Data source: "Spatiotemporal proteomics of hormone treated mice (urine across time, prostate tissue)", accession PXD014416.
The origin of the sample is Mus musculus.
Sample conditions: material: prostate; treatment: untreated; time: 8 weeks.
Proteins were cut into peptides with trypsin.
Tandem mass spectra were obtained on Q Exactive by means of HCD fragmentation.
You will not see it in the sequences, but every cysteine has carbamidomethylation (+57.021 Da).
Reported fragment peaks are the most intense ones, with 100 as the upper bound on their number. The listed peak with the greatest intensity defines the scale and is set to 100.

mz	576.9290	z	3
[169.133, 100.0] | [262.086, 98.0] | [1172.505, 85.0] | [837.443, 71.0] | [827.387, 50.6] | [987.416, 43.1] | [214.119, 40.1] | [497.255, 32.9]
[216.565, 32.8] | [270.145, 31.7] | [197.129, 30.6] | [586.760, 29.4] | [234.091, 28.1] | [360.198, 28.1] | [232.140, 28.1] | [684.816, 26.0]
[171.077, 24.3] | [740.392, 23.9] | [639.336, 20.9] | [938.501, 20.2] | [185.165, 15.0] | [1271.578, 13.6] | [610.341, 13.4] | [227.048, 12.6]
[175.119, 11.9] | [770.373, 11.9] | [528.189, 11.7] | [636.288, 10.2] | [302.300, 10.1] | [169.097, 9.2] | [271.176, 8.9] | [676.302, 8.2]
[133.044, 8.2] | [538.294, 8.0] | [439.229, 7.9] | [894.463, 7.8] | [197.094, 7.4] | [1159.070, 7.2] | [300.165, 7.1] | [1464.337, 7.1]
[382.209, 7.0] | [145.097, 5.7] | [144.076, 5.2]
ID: TCVPVGQCGCLHQGR [0.99]
Modified residues: only the fixed ones
Theoretical neutral mass: 1727.7654 Da
Species: Mus musculus
Measured neutral mass: 1727.765 Da
Specificity: one end was not made by the enzyme
Stretches of unproven order: T1-C2, G6-Q7
Fragment assignments: [(169.133, "int VP-CO"), (262.086, "b2"), (1172.505, "y10"), (827.387, "y7"), (987.416, "y8"), (497.255, "y4"), (197.129, "int VP"), (586.760, "y10++"), (234.091, "a2"), (360.198, "y3"), (232.140, "y2"), (684.816, "y12++"), (1271.578, "y11"), (610.341, "y5"), (175.119, "y1"), (770.373, "y6"), (636.288, "y11++"), (133.044, "C(cam) immonium"), (382.209, "int PVGQ")]